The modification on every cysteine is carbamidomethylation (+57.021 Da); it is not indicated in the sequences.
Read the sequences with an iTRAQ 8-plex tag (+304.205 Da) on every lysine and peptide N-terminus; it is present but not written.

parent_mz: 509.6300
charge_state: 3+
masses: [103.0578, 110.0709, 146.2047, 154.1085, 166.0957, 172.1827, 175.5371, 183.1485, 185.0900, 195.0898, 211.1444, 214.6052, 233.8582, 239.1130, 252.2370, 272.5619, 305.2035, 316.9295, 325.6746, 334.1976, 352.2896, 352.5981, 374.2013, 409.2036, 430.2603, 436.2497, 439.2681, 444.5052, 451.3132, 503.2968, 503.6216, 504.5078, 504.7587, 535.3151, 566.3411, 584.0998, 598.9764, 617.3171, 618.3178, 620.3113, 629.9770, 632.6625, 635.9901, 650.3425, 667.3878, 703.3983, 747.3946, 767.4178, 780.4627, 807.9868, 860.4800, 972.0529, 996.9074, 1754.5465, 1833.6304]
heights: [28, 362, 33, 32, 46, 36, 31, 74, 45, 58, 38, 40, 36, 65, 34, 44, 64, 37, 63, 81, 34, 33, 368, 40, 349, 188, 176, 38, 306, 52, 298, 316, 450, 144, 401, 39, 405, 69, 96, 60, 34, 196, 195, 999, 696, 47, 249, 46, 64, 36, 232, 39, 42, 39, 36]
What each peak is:
451.3132,y1 +K
566.3411,y2 +D
667.3878,y3 +T
334.1976,y3^2+
439.2681,y5^2+ +PL
436.2497,b1 +M
535.3151,b2 +V
650.3425,b3 +D
747.3946,b4 +P
860.4800,b5 +L
430.2603,y5-18^2+
503.6216,parent-18^3+
183.1485,int PL-28
211.1444,int PL
Best candidate: MVDPLTDK (0.99)
Mods: only the fixed ones; Theoretical neutral mass: 1525.8635 Da; Precursor error: +3.0 ppm; Explained intensity: 53%; Bonds covered: 7 of 7; Neutral mass: 1525.868 Da; Order taken from the database: none

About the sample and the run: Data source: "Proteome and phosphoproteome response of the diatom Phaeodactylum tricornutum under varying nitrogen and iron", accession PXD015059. The biological source of the sample is Phaeodactylum tricornutum. The sample: material: cells; fraction: fraction 2. MS/MS acquired on LTQ Orbitrap Velos.